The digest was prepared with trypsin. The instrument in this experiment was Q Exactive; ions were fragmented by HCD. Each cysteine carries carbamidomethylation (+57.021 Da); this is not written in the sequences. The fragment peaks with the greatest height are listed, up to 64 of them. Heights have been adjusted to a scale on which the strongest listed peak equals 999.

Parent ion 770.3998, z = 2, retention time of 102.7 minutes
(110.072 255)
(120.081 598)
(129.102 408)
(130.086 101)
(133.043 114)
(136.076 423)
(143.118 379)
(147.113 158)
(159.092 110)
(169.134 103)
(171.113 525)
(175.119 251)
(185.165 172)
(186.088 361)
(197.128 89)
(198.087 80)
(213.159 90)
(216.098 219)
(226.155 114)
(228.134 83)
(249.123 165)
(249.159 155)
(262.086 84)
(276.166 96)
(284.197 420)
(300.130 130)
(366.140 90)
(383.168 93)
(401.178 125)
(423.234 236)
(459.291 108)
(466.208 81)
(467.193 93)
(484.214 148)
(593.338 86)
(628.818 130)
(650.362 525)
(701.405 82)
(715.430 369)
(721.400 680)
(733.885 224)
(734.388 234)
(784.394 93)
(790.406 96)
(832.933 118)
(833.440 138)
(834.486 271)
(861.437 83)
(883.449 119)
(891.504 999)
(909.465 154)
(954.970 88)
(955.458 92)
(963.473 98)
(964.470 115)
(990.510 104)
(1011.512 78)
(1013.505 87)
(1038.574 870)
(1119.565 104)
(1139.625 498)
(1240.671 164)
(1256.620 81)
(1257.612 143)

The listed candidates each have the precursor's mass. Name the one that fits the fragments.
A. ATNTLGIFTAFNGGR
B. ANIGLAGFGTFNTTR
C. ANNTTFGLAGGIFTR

Best fit: C
The b and y ions that match come to 2 for A, 3 for B and 14 for C.

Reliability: almost certain, 99%
Assignments: 891.50 y9 | 1038.57 y10 | 721.40 y7 | 120.08 immonium F | 171.11 internal GL | 650.36 y6 | 1139.63 y11 | 143.12 internal GL-CO | 186.09 b2 | 834.49 y8 | 175.12 y1 | 423.23 y3 | 216.10 internal NT | 249.12 internal TF | 1240.67 y12 | 484.21 b5-H2O | 300.13 b3 | 401.18 b4 | 276.17 y2 | 383.17 b4-H2O | 593.34 y5 | 228.13 internal GGI | 198.09 internal NT-H2O